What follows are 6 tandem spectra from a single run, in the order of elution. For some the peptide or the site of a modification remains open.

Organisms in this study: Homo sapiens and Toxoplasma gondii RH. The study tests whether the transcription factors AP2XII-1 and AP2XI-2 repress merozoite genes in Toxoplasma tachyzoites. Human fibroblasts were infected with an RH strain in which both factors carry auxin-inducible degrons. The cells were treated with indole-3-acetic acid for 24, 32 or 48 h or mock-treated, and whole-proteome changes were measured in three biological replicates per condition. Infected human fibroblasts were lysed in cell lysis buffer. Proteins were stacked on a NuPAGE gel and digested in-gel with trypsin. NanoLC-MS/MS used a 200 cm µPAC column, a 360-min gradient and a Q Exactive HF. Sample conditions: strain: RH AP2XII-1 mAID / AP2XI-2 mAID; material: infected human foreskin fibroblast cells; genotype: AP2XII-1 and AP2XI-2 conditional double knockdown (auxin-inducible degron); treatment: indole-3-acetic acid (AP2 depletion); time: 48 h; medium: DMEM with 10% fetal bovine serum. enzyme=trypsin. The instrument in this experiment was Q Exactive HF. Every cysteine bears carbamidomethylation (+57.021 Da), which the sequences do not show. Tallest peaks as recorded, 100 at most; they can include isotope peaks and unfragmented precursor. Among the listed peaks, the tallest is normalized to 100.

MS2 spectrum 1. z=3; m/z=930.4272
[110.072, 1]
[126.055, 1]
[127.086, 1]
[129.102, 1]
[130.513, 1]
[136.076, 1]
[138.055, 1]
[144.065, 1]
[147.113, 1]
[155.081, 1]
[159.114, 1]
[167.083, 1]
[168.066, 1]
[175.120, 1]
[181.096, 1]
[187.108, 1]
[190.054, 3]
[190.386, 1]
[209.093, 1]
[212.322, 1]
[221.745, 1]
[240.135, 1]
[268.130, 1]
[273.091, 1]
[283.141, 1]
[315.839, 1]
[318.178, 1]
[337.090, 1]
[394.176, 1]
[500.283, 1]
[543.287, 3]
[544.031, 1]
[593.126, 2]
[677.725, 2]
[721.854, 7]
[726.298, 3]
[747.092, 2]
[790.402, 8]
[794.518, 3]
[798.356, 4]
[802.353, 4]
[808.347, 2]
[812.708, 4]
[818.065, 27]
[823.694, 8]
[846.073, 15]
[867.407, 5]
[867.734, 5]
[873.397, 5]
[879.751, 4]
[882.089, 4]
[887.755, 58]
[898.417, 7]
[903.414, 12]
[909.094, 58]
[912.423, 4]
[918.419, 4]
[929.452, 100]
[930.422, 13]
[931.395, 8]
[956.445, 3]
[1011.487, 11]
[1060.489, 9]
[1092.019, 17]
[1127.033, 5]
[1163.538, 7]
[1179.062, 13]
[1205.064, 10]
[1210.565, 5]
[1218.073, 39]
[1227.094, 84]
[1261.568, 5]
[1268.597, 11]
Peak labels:
- 147.113: y(1) +K
- 318.178: y(3) +NG
- 543.287: y(6) +PGA
- 1011.487: y(10)
- 721.854: y(14)^2+
- 1227.094: y(25)^2+
- 867.407: y(26)^3+ +M(ox)
- 190.054: b(1) +(ac)-M(ox)
- 337.090: b(2) +M(ox)
- 129.102: y(1)-H2O
- 187.108: y(2)-NH3
- 273.091: b(2)-CH4SO
- 909.094: parent-CH4SO^3+
- 930.422: parent^3+
- 867.734: y(26)^3+ iso1
Interpretation: (ac)-M(ox)M(ox)PSSGSGIGRPDSTSRPQENPGANGK (prob. 60%)
Observed mass: 2788.260 Da

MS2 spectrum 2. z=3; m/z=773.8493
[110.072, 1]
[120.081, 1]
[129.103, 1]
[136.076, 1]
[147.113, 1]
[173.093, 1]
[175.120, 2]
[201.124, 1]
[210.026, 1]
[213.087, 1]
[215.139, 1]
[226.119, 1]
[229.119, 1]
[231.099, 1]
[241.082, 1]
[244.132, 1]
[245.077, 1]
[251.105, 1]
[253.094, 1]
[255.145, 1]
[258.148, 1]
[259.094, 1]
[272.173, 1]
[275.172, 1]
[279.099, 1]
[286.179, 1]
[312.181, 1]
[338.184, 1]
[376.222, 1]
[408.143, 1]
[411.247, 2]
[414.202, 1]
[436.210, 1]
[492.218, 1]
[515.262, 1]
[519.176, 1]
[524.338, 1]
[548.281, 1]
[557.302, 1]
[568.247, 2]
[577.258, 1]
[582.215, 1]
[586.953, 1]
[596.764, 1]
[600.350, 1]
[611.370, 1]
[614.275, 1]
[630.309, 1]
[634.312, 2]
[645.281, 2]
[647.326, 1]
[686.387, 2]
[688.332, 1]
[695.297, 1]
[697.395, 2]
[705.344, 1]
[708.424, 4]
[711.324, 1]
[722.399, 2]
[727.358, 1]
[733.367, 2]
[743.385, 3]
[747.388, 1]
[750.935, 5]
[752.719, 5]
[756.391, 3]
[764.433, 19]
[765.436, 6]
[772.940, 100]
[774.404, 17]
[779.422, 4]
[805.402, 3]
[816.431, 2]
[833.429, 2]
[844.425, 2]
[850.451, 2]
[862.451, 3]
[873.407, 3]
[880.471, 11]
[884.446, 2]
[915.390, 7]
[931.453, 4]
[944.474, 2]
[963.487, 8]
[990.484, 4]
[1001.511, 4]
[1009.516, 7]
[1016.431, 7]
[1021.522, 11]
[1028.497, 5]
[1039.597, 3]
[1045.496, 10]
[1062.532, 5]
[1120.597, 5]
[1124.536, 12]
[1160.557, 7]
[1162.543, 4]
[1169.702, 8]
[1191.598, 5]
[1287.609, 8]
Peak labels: no ion series assigned
Interpretation: unidentified
Observed mass: 2318.526 Da

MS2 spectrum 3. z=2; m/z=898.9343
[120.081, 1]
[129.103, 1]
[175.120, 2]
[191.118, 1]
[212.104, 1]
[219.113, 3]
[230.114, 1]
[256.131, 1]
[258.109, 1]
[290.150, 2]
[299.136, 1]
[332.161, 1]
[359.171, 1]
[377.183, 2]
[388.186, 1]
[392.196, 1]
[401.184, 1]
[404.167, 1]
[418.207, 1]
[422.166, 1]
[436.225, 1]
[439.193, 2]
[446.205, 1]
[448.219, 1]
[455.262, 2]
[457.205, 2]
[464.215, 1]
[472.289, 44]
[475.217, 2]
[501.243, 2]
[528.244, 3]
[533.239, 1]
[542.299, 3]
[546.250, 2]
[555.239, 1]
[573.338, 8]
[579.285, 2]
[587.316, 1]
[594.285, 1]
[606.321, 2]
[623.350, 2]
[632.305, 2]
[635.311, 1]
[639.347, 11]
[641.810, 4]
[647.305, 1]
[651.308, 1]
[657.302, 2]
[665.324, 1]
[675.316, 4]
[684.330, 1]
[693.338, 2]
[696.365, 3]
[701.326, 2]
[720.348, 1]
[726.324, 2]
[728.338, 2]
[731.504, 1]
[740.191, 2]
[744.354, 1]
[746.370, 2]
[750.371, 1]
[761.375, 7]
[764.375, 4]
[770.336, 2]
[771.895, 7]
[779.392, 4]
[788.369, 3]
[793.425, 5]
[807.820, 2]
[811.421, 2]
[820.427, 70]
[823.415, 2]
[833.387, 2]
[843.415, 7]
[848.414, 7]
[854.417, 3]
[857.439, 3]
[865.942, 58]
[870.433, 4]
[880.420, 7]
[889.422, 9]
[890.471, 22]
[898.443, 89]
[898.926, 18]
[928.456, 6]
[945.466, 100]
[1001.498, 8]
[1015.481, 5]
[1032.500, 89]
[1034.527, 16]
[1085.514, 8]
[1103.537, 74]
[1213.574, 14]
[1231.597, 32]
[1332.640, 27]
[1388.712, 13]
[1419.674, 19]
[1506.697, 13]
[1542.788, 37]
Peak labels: no ion series assigned
Interpretation: no peptide assigned
Observed mass: 1795.854 Da

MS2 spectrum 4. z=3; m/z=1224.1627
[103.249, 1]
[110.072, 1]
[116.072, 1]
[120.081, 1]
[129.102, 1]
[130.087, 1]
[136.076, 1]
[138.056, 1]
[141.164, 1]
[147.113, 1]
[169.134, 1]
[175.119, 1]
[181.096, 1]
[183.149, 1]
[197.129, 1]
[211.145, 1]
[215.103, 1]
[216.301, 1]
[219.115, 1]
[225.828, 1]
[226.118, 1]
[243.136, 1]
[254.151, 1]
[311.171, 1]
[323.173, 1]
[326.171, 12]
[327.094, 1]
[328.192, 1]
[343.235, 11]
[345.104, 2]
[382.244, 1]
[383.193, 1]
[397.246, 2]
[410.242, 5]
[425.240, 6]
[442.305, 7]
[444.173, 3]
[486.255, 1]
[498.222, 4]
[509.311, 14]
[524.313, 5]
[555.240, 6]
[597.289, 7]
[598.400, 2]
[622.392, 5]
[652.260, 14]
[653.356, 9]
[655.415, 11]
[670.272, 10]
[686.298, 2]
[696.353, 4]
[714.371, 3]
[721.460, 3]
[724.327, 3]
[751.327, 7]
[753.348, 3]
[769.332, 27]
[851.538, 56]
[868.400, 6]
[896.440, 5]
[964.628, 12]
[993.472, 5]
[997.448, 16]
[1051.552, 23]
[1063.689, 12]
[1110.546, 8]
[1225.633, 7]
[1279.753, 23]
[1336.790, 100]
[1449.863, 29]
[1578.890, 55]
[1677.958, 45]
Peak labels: no ion series assigned
Interpretation: none found
Observed mass: 3669.466 Da

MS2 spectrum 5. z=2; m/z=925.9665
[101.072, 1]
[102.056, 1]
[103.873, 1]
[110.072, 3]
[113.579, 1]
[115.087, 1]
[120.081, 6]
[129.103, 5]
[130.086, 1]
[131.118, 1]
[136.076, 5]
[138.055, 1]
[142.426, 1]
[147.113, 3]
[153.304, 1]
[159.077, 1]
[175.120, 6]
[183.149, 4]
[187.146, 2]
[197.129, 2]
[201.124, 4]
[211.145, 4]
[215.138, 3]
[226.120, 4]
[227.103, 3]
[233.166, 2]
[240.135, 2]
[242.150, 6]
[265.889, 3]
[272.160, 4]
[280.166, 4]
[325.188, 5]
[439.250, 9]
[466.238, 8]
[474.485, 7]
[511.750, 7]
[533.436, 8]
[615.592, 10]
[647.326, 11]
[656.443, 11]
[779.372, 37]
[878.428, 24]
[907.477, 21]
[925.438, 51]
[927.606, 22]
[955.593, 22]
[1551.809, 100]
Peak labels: no ion series assigned
Interpretation: no confident match
Observed mass: 1849.918 Da

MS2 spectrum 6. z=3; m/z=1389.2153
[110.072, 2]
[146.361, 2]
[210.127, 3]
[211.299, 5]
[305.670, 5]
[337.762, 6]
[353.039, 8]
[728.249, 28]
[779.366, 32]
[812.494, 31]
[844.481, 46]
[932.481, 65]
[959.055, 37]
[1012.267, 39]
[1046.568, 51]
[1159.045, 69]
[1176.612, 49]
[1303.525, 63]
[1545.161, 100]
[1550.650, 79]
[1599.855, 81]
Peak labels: no ion series assigned
Interpretation: unknown
Observed mass: 4164.624 Da